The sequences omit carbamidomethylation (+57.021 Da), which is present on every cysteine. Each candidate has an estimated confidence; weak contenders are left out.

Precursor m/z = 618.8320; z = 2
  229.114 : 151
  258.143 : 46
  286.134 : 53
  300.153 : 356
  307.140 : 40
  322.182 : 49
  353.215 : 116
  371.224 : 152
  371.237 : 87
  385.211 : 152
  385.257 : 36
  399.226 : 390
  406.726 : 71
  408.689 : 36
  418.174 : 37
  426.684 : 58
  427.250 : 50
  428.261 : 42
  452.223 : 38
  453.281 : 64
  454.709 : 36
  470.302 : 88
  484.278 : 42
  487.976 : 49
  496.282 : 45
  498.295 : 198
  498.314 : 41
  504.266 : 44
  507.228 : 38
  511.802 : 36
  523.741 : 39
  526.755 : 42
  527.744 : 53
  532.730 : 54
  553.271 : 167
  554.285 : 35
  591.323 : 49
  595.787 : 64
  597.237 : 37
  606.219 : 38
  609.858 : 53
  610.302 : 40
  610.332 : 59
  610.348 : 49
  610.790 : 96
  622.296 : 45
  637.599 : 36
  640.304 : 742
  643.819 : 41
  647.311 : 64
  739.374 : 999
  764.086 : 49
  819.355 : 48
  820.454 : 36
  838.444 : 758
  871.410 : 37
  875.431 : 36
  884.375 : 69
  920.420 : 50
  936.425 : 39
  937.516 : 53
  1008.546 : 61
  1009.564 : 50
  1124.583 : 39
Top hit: LDAVVVSTNYR (confidence 0.99)
Theoretical neutral mass: 1235.6510 Da
Mass error: -1.3 ppm
Explained intensity: 59%
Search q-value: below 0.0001
From protein: Arylacetamide deacetylase (AADAC, P22760)
Order taken from the database: L1-D2, N9-R11
Fragment matches:
- y6, 739.374
- y7, 838.444
- y5, 640.304
- b4, 399.226
- b3, 300.153
- b5, 498.295
- y4, 553.271
- int. DAVV, 385.211
- y9, 1008.546
- y8, 937.516
- y5-H2O, 622.296
- y3, 452.223

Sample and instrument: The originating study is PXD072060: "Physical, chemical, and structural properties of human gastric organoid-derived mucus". The study covers Homo sapiens and Sus scrofa domesticus. enzyme=trypsin. Instrument for these spectra: Bruker Daltonics timsTOF series.